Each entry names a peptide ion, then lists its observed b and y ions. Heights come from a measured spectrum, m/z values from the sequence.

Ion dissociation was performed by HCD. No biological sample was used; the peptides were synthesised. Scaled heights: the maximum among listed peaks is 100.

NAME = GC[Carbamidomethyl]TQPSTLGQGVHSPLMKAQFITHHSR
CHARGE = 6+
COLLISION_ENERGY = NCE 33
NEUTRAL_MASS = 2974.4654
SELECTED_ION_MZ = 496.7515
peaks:
175.119|34 (y1)
200.109|35 (y3^2)
218.059|81 (b2)
262.151|37 (y2)
268.638|21 (y4^2)
319.107|22 (b3)
319.162|17 (y5^2)
375.704|10 (y6^2)
399.210|64 (y3)
408.891|8 (y10^3)
447.166|25 (b4)
449.238|30 (y7^2)
490.266|4 (y12^3)
513.267|19 (y8^2)
522.617|31 (y13^3)
536.269|48 (y4)
544.218|9 (b5)
548.786|56 (y9^2)
551.628|19 (y14^3)
597.314|42 (y15^3)
612.833|46 (y10^2)
630.337|15 (y16^3)
637.316|91 (y5)
649.344|33 (y17^3)
678.354|36 (y11^2)
711.037|100 (y19^3)
734.896|12 (y12^2)
748.732|17 (y20^3)
750.401|45 (y6)
783.422|64 (y13^2)
826.938|36 (y14^2)
886.462|7 (y24^3)
895.468|33 (y15^2)
897.469|50 (y7)
973.513|7 (y17^2)
1025.528|26 (y8)
1096.565|21 (y9)
1224.660|7 (y10)

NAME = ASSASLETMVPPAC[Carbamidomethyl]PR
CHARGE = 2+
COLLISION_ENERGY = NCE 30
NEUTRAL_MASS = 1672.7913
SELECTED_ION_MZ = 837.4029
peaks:
159.076|1 (b2)
175.119|2 (y1)
246.108|1 (b3)
272.172|3 (y2)
317.146|3 (b4)
404.178|1 (b5)
432.202|3 (y3)
503.239|1 (y4)
600.292|4 (y5)
646.304|1 (b7)
679.334|1 (y12^2)
697.345|100 (y6)
747.352|1 (b8)
796.413|20 (y7)
878.392|1 (b9)
927.454|12 (y8)
1028.502|22 (y9)
1157.544|15 (y10)
1270.628|5 (y11)
1357.660|5 (y12)

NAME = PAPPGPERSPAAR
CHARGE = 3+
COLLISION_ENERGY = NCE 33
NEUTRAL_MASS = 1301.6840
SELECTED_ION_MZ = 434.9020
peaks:
169.097|14 (b2)
175.119|6 (y1)
329.193|2 (y6^2)
414.246|2 (y4)
442.241|3 (y8^2)
445.230|1 (b9^2)
470.752|12 (y9^2)
501.278|2 (y5)
519.278|100 (y10^2)
567.804|97 (y11^2)
603.323|25 (y12^2)

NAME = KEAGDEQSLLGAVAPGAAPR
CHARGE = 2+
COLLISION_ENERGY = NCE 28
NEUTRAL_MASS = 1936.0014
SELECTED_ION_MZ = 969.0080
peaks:
175.119|24 (y1)
501.230|20 (b5)
568.320|100 (y6)
639.357|51 (y7)
738.426|20 (y8)
809.463|21 (y9)
866.484|90 (y10)
958.448|22 (b9)
979.568|51 (y11)
1071.532|34 (b10)
1179.684|29 (y13)
1199.590|17 (b12)
1298.659|26 (b13)
1369.696|34 (b14)
1436.786|28 (y15)
1679.871|16 (y18)